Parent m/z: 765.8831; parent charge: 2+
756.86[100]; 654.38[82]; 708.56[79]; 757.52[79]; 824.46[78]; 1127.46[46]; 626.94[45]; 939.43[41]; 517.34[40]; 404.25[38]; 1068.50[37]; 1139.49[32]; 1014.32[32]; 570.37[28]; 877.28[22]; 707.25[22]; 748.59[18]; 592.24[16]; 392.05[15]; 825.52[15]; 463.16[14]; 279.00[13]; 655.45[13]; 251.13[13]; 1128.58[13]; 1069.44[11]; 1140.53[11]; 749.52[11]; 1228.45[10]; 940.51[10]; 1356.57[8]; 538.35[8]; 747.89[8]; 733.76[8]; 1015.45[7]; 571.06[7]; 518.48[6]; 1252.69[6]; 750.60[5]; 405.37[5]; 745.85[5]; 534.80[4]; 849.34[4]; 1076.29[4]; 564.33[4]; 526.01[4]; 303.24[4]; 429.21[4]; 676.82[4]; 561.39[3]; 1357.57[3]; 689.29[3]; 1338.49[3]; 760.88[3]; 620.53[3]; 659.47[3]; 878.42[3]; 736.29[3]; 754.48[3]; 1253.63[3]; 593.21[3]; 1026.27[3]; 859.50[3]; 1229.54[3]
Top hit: DYLAEDGIHLTQR
Estimated confidence: 99%
Mods: none; Calculated monoisotopic mass: 1529.7474 Da; Precursor mass error: +2.8 ppm; Intensity explained: 83%; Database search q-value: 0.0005; Precursor neutral mass: 1529.752 Da
Interpreted peaks: 251.13: a2; 279.00: b2; 303.24: y2; 392.05: b3; 404.25: y3; 405.37: y3 isotope; 463.16: b4; 517.34: y4; 518.48: y4 isotope; 534.80: y9 2+; 570.37: y10 2+; 592.24: b5; 593.21: b5 isotope; 626.94: y11 2+; 654.38: y5; 655.45: y5 isotope; 689.29: b6-H2O; 707.25: b6; 708.56: y12 2+; 736.29: a7; 756.86: prec-H2O 2+; 824.46: y7; 825.52: y7 isotope; 849.34: a8; 877.28: b8; 878.42: b8 isotope; 939.43: y8; 940.51: y8 isotope; 1014.32: b9; 1015.45: b9 isotope; 1068.50: y9; 1069.44: y9 isotope; 1127.46: b10; 1128.58: b10 isotope; 1139.49: y10; 1140.53: y10 isotope; 1228.45: b11; 1229.54: b11 isotope; 1252.69: y11; 1253.63: y11 isotope; 1338.49: b12-H2O; 1356.57: b12; 1357.57: b12 isotope

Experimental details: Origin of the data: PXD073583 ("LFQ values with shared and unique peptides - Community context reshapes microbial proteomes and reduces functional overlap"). Digest: trypsin. Spectra were acquired by CID fragmentation. The fragment scans are low resolution (about ±0.5 m/z).